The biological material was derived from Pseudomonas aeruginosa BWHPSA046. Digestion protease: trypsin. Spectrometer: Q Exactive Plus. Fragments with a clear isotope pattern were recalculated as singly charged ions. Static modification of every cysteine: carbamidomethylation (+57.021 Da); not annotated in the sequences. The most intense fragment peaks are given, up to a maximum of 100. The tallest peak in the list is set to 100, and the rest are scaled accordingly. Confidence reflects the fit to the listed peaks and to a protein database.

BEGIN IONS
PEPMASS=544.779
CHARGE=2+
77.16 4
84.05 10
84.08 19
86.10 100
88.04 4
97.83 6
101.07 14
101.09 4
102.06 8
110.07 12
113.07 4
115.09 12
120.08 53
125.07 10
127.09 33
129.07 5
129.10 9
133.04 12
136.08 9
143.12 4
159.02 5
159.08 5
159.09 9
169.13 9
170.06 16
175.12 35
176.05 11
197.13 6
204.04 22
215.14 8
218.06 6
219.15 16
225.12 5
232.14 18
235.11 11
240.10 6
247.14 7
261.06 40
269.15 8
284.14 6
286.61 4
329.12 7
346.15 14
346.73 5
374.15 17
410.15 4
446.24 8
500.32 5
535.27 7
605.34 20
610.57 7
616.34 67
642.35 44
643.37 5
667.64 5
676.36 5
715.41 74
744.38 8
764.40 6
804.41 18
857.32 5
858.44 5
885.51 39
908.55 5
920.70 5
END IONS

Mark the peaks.
175.12: y1, 616.34: y6, 715.41: y7, 885.51: y9, 204.04: b1, 261.06: b2, 374.15: b3, 176.05: a1, 346.15: a3, 101.07: int GA-CO, 129.07: int GA, 84.05: Imm-E-H2O, 86.10: Imm-L/I, 102.06: Imm-E, 133.04: Imm-C(cam)

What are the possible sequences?
[Carbamyl]-CGIVGAIAER, 0.90

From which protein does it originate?
Glutamine--fructose-6-phosphate aminotransferase [isomerizing] (glmS, Q9HT25), residues 2 to 11.

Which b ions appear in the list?
b1, b2 and b3.

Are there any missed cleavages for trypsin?
It has none.